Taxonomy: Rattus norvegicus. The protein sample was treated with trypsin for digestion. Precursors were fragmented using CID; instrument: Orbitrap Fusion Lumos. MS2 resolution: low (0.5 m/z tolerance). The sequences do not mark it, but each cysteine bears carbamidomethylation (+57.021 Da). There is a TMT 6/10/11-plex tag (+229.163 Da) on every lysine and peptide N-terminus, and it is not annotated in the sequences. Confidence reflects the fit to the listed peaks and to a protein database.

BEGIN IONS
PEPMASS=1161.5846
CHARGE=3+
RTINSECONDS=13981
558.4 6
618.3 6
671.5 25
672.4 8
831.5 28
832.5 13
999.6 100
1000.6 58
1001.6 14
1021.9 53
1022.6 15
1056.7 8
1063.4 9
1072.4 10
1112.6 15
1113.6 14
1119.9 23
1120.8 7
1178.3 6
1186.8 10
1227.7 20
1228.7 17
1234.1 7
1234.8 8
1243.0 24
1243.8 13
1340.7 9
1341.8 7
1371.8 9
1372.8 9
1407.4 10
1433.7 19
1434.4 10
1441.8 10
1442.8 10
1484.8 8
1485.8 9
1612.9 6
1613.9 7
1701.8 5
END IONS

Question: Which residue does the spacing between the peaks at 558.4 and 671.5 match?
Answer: A residue mass of 113.1, that of leucine or isoleucine (L/I), matches the observed gap of 113.1.

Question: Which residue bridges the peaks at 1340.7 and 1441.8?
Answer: The spacing of 101.1 matches threonine (T), whose residue mass is 101.0.

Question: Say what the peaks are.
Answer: {"y6+": 618.3, "y10+": 999.6, "y11+": 1112.6, "y12+": 1227.7, "y13+": 1340.7, "y14+": 1441.8, "b3+": 558.4, "b4+": 671.5, "b10+": 1371.8, "b11+": 1484.8, "b12+": 1612.9, "b15++": 1021.9, "b16++": 1072.4, "b19++": 1243.0, "y8+ or b5+": 831.5, "b4+ isotope": 672.4, "y10+ isotope": 1000.6, "y12+ isotope": 1228.7, "y13+ isotope": 1341.8, "b10+ isotope": 1372.8, "y14+ isotope": 1442.8, "b11+ isotope": 1485.8, "b12+ isotope": 1613.9}

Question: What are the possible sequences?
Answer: NTLLCPQDAELQENWTLDLPANVVEGSAR (0.99)